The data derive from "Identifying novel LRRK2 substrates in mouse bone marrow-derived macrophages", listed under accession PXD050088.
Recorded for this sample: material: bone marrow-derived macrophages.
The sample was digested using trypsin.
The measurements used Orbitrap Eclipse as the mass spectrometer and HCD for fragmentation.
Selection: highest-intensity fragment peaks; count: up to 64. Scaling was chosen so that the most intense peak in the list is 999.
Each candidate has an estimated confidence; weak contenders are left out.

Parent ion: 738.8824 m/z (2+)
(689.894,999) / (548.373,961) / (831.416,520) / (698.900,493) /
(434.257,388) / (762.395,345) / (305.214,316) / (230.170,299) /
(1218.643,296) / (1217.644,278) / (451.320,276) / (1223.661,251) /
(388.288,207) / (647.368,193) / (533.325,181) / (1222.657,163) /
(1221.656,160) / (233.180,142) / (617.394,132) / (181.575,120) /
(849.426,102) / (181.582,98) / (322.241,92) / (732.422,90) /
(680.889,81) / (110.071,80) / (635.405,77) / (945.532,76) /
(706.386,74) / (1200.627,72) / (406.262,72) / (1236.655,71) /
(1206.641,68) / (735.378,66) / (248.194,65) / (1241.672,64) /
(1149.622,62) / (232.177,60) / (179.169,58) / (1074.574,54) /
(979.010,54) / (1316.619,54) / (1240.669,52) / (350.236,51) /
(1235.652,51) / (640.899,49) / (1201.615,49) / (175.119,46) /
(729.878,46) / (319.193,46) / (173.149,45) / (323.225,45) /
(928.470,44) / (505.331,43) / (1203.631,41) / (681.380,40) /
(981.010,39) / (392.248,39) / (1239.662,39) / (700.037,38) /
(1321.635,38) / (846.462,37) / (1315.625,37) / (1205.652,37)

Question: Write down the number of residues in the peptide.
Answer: Peptide length = 7 residues.

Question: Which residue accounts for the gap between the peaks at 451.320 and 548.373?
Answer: The interval measures 97.053 and matches proline (P), residue mass 97.053.

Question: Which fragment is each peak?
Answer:
  305.21 intact tag
  406.26 a1
  434.26 b1
  451.32 y1
  505.33 a2
  533.33 b2
  548.37 y2
  617.39 y3-H3PO4
  647.37 b3
  689.89 precursor-H3PO4 2+
  729.88 precursor-H2O 2+
  732.42 y4-H3PO4
  762.40 b4
  831.42 b5-H3PO4
  846.46 y5-H3PO4
  928.47 b6-H3PO4
  945.53 y6-H3PO4

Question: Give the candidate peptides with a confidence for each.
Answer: (+304.21)-EVNDS(+79.97)PK(+304.21)
Reliability: firm

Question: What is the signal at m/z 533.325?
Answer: Peak at m/z 533.325, assigned b2: the first 2 residues (EV), charge 1+.